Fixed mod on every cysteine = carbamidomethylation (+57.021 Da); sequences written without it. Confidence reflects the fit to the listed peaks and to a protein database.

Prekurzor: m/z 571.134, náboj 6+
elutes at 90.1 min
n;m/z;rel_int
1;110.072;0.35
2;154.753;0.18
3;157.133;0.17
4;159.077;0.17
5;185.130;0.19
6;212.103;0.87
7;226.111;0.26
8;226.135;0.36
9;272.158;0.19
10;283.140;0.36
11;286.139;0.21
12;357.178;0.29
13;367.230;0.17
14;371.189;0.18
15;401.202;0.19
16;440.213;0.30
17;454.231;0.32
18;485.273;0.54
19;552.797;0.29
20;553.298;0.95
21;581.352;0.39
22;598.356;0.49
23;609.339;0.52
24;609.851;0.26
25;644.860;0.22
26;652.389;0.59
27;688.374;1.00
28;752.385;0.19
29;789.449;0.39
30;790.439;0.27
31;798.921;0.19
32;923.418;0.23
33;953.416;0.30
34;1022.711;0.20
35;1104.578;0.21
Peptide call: KVADALTNAVAHVDDMPNALSALSDLHAHK(+27.99)LR (confidence 40%)
Precursor neutral mass: 3420.760 Da
Assignments: Imm-H 110.072, int. AL-CO 157.133, int. SA 159.077, int. AL 185.130, int. PN 212.103, int. ALS 272.158, int. PNA 283.140, int. VAD 286.139, int. VADA 357.178, int. DALT 401.202, b5 485.273, y9 2+ 552.797, y4 581.352, b6 598.356, y10 2+ 609.339, y11 2+ 644.860, y5 652.389, y12 2+ 688.374, b15-NH3 2+ 752.385, y6 789.449, y9 1104.578

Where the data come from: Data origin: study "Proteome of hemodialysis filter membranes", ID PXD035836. The sample material stems from Homo sapiens. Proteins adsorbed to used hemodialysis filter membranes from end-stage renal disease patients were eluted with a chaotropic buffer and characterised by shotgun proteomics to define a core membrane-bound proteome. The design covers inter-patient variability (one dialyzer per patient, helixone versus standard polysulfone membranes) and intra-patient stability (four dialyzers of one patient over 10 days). Recorded for this sample: material: hemodialysis membrane eluate; clinical group: end stage renal disease; treatment: hemodialysis; extract: chaotropic buffer elution; time: day 5; method: Orbitrap Exploris 480 with FAIMS. The sample was digested using trypsin. Fragmentation was done with HCD.